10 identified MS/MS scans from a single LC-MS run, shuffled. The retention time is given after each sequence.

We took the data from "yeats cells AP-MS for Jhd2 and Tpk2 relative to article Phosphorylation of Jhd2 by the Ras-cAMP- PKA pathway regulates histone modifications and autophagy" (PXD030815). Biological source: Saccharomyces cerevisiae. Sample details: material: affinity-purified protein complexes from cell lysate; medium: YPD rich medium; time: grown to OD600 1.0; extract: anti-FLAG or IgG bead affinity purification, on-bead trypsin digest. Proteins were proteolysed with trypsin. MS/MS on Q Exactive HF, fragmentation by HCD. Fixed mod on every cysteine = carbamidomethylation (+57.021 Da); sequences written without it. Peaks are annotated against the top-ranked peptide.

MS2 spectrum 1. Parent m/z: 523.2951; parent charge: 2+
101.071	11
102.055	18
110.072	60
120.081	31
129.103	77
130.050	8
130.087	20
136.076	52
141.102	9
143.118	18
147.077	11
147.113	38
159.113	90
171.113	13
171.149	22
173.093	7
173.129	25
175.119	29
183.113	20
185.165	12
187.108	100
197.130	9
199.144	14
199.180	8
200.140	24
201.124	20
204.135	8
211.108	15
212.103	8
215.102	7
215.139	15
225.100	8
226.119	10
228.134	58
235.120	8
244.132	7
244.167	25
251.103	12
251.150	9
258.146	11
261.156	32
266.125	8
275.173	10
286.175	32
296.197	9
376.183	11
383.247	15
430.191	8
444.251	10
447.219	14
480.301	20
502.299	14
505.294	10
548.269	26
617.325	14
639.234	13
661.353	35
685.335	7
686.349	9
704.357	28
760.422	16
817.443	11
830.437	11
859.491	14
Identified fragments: 147.113 y1+ +K; 261.156 y2+ +N; 376.183 y3+ +D; 447.219 y4+ +A; 548.269 y5+ +T; 661.353 y6+ +I; 760.422 y7+ +V; 859.491 y8+ +V; 187.108 b2+ +SV; 286.175 b3+ +V; 129.103 y1-H2O+; 130.087 y1-NH3+; 244.132 y2-NH3+; 430.191 y4-NH3+; 266.125 y5-NH3++; 159.113 a2+
ID: SVVVITADNK (90%)
RT (min): 13.2

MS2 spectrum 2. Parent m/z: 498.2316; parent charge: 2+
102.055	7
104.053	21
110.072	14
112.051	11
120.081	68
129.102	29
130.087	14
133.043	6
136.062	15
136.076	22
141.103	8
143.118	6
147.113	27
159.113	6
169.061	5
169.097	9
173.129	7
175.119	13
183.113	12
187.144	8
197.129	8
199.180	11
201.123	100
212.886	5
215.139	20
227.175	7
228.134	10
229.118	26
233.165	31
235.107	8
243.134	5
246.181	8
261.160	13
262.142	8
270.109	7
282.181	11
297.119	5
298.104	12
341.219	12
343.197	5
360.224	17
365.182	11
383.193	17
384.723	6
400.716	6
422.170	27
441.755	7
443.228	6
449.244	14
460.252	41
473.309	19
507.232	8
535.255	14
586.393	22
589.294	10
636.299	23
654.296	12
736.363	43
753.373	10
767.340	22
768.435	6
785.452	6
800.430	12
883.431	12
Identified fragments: 147.113 y1+ +K; 262.142 y2+ +D; 422.170 y3+ +C; 535.255 y4+ +L; 636.299 y5+ +T; 767.340 y6+ +M; 229.118 b2+ +DL; 129.102 y1-H2O+; 130.087 y1-NH3+; 201.123 a2+; 104.053 imm. M; 133.043 imm. C(cam)
ID: DLMTLCDK (99%)
RT (min): 22.0

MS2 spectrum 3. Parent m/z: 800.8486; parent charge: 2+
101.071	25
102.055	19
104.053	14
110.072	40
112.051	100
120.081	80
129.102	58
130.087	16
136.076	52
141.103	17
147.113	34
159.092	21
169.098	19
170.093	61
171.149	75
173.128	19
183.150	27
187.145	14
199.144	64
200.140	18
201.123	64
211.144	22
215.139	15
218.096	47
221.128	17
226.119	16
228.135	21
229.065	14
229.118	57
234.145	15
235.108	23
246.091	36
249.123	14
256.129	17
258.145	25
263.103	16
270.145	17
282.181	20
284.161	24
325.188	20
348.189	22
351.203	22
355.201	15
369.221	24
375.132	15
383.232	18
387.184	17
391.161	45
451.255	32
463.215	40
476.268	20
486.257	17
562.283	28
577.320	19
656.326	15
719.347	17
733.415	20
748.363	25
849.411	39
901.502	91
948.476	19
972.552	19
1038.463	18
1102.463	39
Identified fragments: 147.113 y1+ +K; 234.145 y2+ +S; 348.189 y3+ +N; 463.215 y4+ +D; 562.283 y5+ +V; 748.363 y6+ +W; 849.411 y7+ +T; 948.476 y8+ +V; 246.091 b2+ +NM; 375.132 b3+ +E; 129.102 y1-H2O+; 130.087 y1-NH3+; 229.065 b2-NH3+; 218.096 a2+; 102.055 imm. E; 104.053 imm. M; 136.076 imm. Y; 159.092 imm. W
ID: NMEDYVTWVDNSK (99%)
RT (min): 48.6

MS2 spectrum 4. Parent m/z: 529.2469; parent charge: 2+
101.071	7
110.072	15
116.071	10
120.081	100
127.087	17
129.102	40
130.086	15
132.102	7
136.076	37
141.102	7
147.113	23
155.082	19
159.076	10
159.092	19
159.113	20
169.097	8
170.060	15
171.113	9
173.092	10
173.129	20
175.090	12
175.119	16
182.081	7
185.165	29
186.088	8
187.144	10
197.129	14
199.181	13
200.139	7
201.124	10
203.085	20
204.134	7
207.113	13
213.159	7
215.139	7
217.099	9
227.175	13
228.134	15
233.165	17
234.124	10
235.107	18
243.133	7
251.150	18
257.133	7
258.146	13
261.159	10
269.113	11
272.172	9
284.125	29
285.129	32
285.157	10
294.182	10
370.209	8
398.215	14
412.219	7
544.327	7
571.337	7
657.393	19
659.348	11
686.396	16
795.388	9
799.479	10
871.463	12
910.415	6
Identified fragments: 147.113 y1+ +K; 294.182 y2+ +F; 795.388 y7+; 910.415 y8+ +D; 129.102 y1-H2O+; 130.086 y1-NH3+; 235.107 a2+; 120.081 imm. F
ID: FDDSGEIFK (98%)
RT (min): 22.6

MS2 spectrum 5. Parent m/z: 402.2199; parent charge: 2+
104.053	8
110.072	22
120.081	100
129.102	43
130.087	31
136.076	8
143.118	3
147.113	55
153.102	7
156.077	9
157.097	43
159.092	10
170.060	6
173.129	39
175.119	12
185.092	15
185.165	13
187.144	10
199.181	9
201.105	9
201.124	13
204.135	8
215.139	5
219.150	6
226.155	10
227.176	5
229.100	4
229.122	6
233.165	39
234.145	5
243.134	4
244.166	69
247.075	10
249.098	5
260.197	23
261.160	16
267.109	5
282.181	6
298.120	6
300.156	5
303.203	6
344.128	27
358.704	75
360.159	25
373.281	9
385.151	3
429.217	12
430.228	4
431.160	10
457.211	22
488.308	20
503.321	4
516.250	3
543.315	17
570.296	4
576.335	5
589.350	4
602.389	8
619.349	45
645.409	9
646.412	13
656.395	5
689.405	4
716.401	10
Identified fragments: 147.113 y1+ +K; 260.197 y2+ +I; 373.281 y3+ +I; 488.308 y4+ +D; 619.349 y5+ +M; 716.401 y6+ +P; 358.704 y6++; 185.092 b2+ +SP; 431.160 b4+ +MD; 129.102 y1-H2O+; 130.087 y1-NH3+; 298.120 b3-H2O+; 157.097 a2+; 344.128 int(PMD); 360.159 int(MDI); 457.211 int(PMDI); 570.296 int(PMDII); 104.053 imm. M
ID: SPMDIIK (99%)
RT (min): 18.1

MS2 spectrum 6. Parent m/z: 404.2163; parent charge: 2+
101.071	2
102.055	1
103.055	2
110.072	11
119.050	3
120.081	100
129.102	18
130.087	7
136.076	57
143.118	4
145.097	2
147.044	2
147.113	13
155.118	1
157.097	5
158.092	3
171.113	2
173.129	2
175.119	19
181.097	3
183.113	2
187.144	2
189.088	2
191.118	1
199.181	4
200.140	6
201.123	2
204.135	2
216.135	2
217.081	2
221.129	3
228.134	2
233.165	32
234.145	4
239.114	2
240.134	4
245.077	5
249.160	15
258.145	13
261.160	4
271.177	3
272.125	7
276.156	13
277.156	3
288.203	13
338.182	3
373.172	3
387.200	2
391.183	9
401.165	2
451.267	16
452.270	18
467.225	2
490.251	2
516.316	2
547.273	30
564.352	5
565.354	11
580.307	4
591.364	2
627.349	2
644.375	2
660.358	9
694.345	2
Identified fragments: 147.113 y1+ +K; 276.156 y2+ +E; 391.183 y3+ +D; 490.251 y4+ +V; 547.273 y5+ +G; 660.358 y6+ +L; 261.160 b2+ +FL; 129.102 y1-H2O+; 130.087 y1-NH3+; 258.145 y2-H2O+; 373.172 y3-H2O+; 233.165 a2+; 143.118 int(LG-CO); 157.097 int(GV); 171.113 int(LG); 217.081 int(DE-CO); 245.077 int(DE); 272.125 int(GVD); 401.165 int(GVDE); 102.055 imm. E; 120.081 imm. F
ID: FLGVDEK (99%)
RT (min): 15.3

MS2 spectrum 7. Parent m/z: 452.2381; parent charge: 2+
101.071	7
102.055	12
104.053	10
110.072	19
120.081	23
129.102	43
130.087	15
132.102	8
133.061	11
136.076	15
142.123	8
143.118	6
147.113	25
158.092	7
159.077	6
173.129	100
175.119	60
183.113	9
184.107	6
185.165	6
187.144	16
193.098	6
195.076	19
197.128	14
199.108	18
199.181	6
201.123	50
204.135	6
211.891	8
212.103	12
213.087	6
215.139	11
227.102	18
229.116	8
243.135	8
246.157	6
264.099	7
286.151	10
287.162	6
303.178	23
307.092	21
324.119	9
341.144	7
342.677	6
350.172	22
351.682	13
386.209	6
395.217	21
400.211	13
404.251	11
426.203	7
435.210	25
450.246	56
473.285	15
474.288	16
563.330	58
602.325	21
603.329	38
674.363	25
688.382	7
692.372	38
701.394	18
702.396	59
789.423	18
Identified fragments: 175.119 y1+ +R; 303.178 y2+ +Q; 450.246 y3+ +F; 563.330 y4+ +I; 692.372 y5+ +E; 789.423 y6+ +P; 395.217 y6++; 212.103 b2+ +NP; 341.144 b3+ +E; 158.092 y1-NH3+; 286.151 y2-NH3+; 674.363 y5-H2O+; 386.209 y6-H2O++; 195.076 b2-NH3+; 324.119 b3-NH3+; 184.107 a2+; 101.071 imm. Q; 102.055 imm. E; 120.081 imm. F
ID: NPEIFQR (99%)
RT (min): 13.0

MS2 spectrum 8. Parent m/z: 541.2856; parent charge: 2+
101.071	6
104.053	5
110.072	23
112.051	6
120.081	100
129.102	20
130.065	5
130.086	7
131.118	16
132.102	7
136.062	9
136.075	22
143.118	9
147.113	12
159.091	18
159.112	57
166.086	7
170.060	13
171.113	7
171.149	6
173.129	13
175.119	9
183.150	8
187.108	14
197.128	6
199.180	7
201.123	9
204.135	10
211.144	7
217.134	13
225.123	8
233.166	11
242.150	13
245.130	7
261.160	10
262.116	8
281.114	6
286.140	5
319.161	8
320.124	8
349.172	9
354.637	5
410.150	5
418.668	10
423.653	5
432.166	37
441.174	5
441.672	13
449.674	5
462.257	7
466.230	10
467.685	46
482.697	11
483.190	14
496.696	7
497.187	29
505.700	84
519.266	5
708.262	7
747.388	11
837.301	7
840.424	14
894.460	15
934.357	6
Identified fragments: 147.113 y1+ +K; 204.135 y2+ +G; 319.161 y3+ +D; 466.230 y4+ +F; 840.424 y7+ +FNL; 242.150 b2+ +LQ; 129.102 y1-H2O+; 130.086 y1-NH3+; 187.108 y2-NH3+; 225.123 b2-NH3+; 320.124 int(FDG); 101.071 imm. Q; 120.081 imm. F
ID: LQFNLFDGK (99%)
RT (min): 47.8

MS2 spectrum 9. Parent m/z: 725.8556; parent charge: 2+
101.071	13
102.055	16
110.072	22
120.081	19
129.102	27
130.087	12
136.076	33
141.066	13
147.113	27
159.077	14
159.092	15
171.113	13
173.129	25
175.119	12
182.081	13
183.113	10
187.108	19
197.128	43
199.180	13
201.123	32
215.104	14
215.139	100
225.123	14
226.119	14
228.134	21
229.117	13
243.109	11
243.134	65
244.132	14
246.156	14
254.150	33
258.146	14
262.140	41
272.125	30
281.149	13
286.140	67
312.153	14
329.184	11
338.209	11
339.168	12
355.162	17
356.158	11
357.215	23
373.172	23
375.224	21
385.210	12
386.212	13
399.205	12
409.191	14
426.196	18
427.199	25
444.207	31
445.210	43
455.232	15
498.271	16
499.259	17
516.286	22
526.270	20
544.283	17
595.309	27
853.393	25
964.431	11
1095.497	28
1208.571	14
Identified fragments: 147.113 y1+ +K; 262.140 y2+ +D; 375.224 y3+ +I; 595.309 y5+ +GY; 853.393 y7+ +EE; 427.199 y7++; 1095.497 y9+ +NQ; 1208.571 y10+ +L; 243.134 b2+ +EL; 129.102 y1-H2O+; 130.087 y1-NH3+; 244.132 y2-H2O+; 357.215 y3-H2O+; 964.431 y8-NH3+; 225.123 b2-H2O+; 338.209 b3-H2O+; 102.055 a1+; 215.139 a2+; 101.071 imm. Q; 136.076 imm. Y
ID: ELLNQEEGYIDK (99%)
RT (min): 22.9

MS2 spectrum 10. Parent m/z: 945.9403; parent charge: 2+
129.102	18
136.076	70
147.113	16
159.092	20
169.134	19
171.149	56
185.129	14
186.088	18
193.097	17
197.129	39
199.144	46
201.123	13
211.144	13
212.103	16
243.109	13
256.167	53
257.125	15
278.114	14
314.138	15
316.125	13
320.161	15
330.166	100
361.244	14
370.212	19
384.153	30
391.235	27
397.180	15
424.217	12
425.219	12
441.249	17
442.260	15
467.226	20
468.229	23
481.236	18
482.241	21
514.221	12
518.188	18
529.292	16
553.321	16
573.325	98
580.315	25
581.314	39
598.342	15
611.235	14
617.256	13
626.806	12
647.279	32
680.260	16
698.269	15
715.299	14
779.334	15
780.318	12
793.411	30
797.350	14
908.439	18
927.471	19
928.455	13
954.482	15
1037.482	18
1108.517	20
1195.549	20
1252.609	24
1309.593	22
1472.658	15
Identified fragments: 147.113 y1+ +K; 361.244 y3+ +TL; 573.325 y5+ +PD; 793.411 y7+ +GY; 908.439 y8+ +D; 1037.482 y9+ +E; 1108.517 y10+ +A; 1195.549 y11+ +S; 1309.593 y12+ +N; 1472.658 y13+ +Y; 199.144 b2+ +VV; 256.167 b3+ +G; 129.102 y1-H2O+; 171.149 a2+; 314.138 int(PDT); 320.161 int(VGY); 330.166 int(DTL); 384.153 int(GYY); 136.076 imm. Y
ID: VVGYYNSAEDGYPDTLK (99%)
RT (min): 28.7